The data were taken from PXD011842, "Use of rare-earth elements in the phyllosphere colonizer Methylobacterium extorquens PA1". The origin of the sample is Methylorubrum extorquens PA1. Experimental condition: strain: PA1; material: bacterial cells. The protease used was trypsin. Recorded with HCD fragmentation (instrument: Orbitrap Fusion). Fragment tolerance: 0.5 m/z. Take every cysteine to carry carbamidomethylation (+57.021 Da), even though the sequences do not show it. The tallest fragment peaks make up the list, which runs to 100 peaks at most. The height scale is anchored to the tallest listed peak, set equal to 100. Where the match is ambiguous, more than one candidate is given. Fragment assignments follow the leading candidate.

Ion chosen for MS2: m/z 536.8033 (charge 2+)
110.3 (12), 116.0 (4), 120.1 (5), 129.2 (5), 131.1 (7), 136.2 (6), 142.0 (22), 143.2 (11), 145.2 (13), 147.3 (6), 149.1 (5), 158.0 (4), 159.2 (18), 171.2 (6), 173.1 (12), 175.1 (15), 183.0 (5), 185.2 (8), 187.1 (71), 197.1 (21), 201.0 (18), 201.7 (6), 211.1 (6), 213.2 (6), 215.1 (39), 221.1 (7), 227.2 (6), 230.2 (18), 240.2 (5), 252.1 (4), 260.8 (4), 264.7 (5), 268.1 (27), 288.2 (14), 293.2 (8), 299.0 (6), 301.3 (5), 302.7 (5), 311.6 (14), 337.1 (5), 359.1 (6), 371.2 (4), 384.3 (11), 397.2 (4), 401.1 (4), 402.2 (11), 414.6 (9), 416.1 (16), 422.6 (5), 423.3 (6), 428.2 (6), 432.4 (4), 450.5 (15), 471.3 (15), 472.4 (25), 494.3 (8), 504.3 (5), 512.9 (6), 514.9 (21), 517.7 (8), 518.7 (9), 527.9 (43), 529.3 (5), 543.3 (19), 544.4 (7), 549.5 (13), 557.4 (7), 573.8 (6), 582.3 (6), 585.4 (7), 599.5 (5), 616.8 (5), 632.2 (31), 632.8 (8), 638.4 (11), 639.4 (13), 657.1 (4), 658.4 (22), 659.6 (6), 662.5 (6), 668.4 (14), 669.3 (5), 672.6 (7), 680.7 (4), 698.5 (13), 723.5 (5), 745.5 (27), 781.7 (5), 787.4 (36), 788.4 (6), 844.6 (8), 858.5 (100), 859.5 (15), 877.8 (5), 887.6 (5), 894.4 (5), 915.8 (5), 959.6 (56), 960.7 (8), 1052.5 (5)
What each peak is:
175.1: y(1)
288.2: y(2)
472.4: y(4)
543.3: y(5)
658.4: y(6)
787.4: y(7)
858.5: y(8)
959.6: y(9)
215.1: b(2)
384.3: y(3)-NH3
197.1: b(2)-H2O
268.1: b(3)-H2O
397.2: b(4)-H2O
187.1: a(2)
527.9: parent-H2O^2
544.4: y(5) M+1
659.6: y(6) M+1
788.4: y(7) M+1
859.5: y(8) M+1
960.7: y(9) M+1
Sequence: ITAEDAAILR
Confidence: almost certain, 99%
Other candidates: none
Modifications: none
Elemental formula: C46H81N13O16
Matched intensity: 45%
Backbone bonds with an ion: 8 of 9
Residues whose order the peaks leave open: A7-I8